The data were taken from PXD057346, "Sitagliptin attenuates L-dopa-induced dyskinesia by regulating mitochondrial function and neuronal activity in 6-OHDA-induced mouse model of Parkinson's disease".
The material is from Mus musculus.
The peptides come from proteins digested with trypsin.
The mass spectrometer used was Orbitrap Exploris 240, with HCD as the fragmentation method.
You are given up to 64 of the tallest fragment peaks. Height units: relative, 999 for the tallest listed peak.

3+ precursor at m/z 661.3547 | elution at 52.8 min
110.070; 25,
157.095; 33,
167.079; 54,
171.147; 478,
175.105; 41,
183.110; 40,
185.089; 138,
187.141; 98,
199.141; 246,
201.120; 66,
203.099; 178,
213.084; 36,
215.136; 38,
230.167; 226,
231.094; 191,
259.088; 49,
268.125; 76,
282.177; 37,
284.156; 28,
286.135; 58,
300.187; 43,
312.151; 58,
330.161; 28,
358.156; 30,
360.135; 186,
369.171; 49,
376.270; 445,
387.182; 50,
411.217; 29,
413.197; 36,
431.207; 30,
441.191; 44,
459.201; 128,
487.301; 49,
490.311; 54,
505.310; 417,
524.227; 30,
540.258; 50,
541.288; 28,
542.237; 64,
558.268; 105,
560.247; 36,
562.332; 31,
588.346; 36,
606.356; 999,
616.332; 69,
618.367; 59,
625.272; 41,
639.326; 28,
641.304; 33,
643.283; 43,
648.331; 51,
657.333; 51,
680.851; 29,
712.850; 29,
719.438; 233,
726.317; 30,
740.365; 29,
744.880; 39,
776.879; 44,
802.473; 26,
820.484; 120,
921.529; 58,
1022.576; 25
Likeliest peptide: VVTEEVTTTTTTITEK(tmt)
Estimated confidence: 99%
PTMs: a TMT 6/10/11-plex tag on K16
Calculated monoisotopic mass: 1981.0670 Da
Precursor error: -12.5 ppm
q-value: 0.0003
Protein match: Ankyrin-2 (Ank2, Q8C8R3)
Taxon: Mus musculus
Measured neutral mass: 1981.042 Da
Residues whose order the peaks leave open: none
Peak annotations:
a(2): 171.147
internal TT-CO: 175.105
internal VT-H2O: 183.110
internal TT-H2O: 185.089
internal TI-CO: 187.141
b(2): 199.141
internal VT: 201.120
internal TT: 203.099
internal TE-H2O: 213.084
internal TI: 215.136
whole tag: 230.167
internal TE: 231.094
internal EE: 259.088
b(3)-H2O: 282.177
b(3): 300.187
internal VTE-H2O: 312.151
internal VTE: 330.161
internal EEV: 358.156
internal TEE: 360.135
y(1): 376.270
b(4)-H2O: 411.217
internal EVTT: 431.207
internal VTEE: 459.201
y(2)-H2O: 487.301
y(2): 505.310
b(5)-H2O: 540.258
b(5): 558.268
y(3)-H2O: 588.346
y(3): 606.356
b(6)-H2O: 639.326
b(6): 657.333
y(4): 719.438
b(7)-H2O: 740.365
y(5)-H2O: 802.473
y(5): 820.484
y(6): 921.529
y(7): 1022.576